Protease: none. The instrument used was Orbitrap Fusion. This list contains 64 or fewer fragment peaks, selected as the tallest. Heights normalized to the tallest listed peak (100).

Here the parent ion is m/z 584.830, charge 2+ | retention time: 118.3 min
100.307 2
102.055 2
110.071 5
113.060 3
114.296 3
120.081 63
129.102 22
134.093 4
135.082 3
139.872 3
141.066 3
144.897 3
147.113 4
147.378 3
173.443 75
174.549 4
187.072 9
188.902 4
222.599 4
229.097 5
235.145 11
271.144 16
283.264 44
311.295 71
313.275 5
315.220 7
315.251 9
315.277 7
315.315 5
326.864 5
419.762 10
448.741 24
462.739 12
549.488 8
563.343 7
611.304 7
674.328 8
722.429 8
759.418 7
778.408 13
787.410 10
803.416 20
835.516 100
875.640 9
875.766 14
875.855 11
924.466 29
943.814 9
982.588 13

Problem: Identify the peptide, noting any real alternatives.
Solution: GEFPSRIHLI
Match confidence: 0.99

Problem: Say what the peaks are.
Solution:
ion	m/z
imm. E	102.055
imm. H	110.071
imm. F	120.081
b2	187.072
b8^2+	462.739
b6	674.328
a7	759.418
b7	787.410
y7	835.516
b8	924.466
y8	982.588

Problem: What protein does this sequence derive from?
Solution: F-box DNA helicase 1 (FBH1, Q8NFZ0), residues 764 to 773.

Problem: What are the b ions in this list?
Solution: b2, b6, b7 and b8.